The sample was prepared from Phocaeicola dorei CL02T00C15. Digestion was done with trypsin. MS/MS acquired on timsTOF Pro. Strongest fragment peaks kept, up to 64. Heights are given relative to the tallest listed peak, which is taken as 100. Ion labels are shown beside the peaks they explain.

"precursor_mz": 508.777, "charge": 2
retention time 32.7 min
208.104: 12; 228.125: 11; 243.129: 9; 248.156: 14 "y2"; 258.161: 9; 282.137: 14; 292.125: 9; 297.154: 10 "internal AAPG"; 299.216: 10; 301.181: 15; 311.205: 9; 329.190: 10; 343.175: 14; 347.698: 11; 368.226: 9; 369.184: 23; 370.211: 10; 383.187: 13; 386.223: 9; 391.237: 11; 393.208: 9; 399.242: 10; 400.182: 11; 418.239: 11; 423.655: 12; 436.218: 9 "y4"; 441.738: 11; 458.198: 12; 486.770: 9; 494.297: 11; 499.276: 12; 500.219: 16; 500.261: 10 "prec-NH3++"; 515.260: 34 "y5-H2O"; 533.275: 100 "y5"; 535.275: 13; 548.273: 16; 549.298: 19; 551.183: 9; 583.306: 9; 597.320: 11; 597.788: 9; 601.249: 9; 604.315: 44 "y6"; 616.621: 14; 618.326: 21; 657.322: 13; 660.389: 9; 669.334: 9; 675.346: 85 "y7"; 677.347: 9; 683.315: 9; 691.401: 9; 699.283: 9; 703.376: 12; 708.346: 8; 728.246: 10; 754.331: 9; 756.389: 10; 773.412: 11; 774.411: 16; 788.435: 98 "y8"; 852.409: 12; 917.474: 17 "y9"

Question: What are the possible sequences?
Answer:
1. VELAAPGMTK (prob. 99%)